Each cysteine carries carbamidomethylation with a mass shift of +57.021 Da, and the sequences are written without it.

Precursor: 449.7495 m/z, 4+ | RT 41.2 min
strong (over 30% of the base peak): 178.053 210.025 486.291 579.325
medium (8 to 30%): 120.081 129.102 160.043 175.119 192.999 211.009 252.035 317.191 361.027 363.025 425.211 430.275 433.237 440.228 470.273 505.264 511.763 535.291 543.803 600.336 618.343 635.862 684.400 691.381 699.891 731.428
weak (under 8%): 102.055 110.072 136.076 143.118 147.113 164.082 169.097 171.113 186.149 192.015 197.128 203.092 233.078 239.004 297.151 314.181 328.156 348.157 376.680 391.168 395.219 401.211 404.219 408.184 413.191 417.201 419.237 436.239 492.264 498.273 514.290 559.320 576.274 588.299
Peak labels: 175.119 [y1 +R], 317.191 [y3 +AA], 430.275 [y4 +L], 559.320 [y5 +E], 486.291 [y8^2+ +RQK], 543.803 [y9^2+ +D], 579.325 [y10^2+ +A], 635.862 [y11^2+ +I], 699.891 [y12^2+ +Q], 535.291 [y9-NH3^2+], 691.381 [y12-NH3^2+], 171.113 [a2], 425.211 [internal PAQQ], 102.055 [imm. E]
Ranked matches:
1) TPAQQIADRQKELAAR, 99%
Monoisotopic mass: 1794.9700 Da
Precursor error: -0.6 ppm
Bond coverage: 9 of 15
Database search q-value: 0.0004
Neutral mass: 1794.969 Da
Residues the ladder does not order: T1-Q4, R9-K11

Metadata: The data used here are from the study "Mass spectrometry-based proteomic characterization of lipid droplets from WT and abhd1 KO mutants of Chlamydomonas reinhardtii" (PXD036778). Sample organism: Chlamydomonas reinhardtii. The sample: material: isolated lipid droplets; treatment: nitrogen starvation; genotype: wild type. Enzyme used for proteolysis: trypsin. Instrument for these spectra: Q Exactive HF.